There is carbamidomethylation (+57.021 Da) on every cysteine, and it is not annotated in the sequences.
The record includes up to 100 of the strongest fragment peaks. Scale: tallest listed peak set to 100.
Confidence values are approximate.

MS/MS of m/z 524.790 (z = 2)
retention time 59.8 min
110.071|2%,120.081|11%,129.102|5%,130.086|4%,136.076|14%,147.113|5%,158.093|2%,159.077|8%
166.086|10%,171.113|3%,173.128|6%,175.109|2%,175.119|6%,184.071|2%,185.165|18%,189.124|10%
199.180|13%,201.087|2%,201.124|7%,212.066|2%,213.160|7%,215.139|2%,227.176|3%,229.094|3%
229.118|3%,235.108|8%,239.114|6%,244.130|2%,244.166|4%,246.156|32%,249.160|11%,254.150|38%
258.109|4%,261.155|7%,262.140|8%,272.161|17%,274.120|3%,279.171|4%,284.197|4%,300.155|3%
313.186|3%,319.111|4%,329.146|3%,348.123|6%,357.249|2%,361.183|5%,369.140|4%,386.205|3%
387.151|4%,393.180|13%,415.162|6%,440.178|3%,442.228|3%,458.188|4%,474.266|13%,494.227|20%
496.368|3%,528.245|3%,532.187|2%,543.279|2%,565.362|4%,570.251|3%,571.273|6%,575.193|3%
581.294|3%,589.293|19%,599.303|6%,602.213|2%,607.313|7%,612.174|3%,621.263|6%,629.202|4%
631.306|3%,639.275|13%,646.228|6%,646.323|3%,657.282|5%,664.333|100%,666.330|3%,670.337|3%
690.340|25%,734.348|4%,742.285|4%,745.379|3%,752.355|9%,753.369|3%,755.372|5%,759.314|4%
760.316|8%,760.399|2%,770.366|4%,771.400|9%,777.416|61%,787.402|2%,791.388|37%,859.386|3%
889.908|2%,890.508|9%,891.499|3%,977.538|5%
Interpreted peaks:
147.113 y1
262.140 y2
393.180 y3
494.227 y4
607.313 y5
664.333 y6
777.416 y7
890.508 y8
977.538 y9
159.077 b2
272.161 b3
129.102 y1-H2O
130.086 y1-NH3
244.130 y2-H2O
646.323 y6-H2O
760.399 y7-NH3
254.150 b3-H2O
244.166 a3
171.113 internal-IG
173.128 internal-SL-CO
199.180 internal-LI-CO
201.124 internal-SL
215.139 internal-LT
227.176 internal-LI
284.197 internal-LIG
348.123 internal-TMD
Peptide matches:
#1 ASLIGLTMDK - firm
Elemental formula: C45H81N11O15S; Calculated monoisotopic mass: 1047.5634 Da; Intensity explained: 44%; Bond coverage: 9 of 9; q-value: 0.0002; Measured neutral mass: 1047.565 Da

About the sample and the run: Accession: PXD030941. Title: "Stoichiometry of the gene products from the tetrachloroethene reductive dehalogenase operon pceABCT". The proteins were cleaved with trypsin. Analysis was carried out on Orbitrap Exploris 480.